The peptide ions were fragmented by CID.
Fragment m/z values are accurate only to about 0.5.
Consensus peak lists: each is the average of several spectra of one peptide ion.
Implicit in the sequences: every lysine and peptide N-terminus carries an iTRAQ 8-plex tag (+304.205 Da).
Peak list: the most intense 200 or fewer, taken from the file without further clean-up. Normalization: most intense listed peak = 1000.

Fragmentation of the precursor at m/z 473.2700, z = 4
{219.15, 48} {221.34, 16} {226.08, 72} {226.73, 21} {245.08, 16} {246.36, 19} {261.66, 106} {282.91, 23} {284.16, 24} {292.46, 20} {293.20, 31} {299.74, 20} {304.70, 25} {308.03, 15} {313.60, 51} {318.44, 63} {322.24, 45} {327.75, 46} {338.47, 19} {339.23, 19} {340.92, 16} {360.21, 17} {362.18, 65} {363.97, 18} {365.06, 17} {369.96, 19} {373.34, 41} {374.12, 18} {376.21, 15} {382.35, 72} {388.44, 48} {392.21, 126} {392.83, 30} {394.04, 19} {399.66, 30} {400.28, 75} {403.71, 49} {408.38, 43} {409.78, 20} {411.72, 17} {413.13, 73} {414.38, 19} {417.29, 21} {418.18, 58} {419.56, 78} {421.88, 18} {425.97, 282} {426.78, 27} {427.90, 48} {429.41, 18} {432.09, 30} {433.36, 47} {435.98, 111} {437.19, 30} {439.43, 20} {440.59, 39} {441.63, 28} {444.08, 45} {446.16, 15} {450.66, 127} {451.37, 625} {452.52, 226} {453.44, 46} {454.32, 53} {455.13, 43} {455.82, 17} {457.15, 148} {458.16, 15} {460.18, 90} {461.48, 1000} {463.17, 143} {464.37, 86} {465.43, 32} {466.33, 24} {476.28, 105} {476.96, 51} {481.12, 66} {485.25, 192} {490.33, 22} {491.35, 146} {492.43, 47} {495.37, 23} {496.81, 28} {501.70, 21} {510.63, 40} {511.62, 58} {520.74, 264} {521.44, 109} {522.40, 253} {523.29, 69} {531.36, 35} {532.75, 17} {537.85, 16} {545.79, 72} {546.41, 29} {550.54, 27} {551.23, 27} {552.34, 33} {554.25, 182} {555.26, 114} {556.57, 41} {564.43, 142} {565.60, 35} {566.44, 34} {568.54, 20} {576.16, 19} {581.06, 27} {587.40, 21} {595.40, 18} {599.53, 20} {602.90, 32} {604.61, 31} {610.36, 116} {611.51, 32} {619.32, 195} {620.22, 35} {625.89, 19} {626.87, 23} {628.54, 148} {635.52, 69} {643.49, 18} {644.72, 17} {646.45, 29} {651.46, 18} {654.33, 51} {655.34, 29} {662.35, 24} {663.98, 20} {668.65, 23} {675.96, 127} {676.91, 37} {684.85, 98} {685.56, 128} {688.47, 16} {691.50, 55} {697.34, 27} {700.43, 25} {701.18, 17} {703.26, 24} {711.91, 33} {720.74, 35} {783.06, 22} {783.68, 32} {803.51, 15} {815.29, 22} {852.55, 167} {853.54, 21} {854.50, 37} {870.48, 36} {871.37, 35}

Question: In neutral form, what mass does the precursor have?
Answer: The calculation (m/z − 1.00728) × 4 returns 1889.051 Da.

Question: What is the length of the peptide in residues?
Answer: Residues: 11.

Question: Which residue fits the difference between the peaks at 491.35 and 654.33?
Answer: Gap of 162.98 observed, consistent with residue mass 163.06 for tyrosine (Y).

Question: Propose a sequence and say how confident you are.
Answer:
  WYESVASQLAK (confidence 0.99)

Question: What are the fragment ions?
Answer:
ion	m/z
y1	451.37
y2	522.40
y3	635.52
y5++	425.97
y6++	461.48
y8++	554.25
b1	491.35
b2	654.33
b4	870.48
b5++	485.25
b6++	520.74
b7++	564.43
b8++	628.54
b9++	684.85
b4-H2O	852.55
b5-H2O++	476.28
b9-H2O++	675.96
y9++ or b8-H2O++	619.32
y1 iso1	452.52
b1 iso1	492.43
y2 iso1	523.29
b2 iso1	655.34
b4-H2O iso1	853.54

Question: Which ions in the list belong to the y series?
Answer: y1, y2, y3, y5, y6 and y8.